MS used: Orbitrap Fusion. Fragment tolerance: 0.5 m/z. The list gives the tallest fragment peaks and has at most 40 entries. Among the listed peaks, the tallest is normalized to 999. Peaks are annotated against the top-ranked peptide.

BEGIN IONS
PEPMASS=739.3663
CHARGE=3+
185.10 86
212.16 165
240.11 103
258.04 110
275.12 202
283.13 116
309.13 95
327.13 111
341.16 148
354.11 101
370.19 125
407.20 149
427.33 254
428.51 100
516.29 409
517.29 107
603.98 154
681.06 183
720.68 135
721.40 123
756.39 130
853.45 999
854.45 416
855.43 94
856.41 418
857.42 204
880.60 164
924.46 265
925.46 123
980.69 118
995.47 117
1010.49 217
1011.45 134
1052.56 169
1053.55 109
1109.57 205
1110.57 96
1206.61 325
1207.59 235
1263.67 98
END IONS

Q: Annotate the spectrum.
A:
- 185.10: y1
- 275.12: b2
- 370.19: b3-H2O or b10+++
- 427.33: y3 or y7++
- 516.29: b4
- 517.29: b4 M+1
- 603.98: y12++
- 681.06: y14++
- 756.39: y6
- 853.45: y7
- 854.45: y7 M+1
- 856.41: b7
- 857.42: b7 M+1
- 924.46: y8
- 925.46: y8 M+1
- 995.47: y9
- 1010.49: b9
- 1011.45: b9 M+1
- 1052.56: y10
- 1053.55: y10 M+1
- 1109.57: y11
- 1110.57: y11 M+1
- 1206.61: y12
- 1207.59: y12 M+1
- 1263.67: y13

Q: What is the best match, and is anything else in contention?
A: HHLQPENPGPGGAAPSLEQNR(+10)
Reliability: almost certain
Other candidates: none close

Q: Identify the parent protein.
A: Ribosomal RNA processing protein 1 homolog B (RRP1B, Q14684), residues 407 to 427.